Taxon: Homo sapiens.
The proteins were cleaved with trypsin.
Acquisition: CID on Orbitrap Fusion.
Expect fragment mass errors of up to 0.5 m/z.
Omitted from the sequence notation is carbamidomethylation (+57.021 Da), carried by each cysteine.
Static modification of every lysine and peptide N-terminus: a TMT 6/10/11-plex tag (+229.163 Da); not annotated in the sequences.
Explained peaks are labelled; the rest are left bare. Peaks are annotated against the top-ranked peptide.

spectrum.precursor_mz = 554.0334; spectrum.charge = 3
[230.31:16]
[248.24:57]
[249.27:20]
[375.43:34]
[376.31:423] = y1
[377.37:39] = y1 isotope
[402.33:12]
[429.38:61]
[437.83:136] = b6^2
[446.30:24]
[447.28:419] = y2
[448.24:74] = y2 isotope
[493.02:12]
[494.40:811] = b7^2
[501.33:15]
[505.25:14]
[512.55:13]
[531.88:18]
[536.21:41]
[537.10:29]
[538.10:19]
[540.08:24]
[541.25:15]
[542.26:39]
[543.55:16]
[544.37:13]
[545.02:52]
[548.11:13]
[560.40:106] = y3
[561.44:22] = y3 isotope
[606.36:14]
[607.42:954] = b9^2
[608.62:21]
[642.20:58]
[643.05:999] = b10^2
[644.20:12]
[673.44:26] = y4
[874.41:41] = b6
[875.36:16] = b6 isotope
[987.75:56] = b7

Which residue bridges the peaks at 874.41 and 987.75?
Taking the difference yields 113.34, in agreement with leucine or isoleucine (L/I), residue mass 113.08.

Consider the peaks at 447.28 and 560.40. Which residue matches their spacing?
Gap of 113.12 observed, consistent with residue mass 113.08 for leucine or isoleucine (L/I).

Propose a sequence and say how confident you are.
TM(ox)LVLALLLAK
Posterior probability: 99%

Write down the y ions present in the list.
y1, y2, y3 and y4.

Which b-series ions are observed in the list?
b6, b7, b9 and b10.

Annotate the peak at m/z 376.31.
The signal at m/z 376.31 is annotated y1: the last residue (K), charge 1+.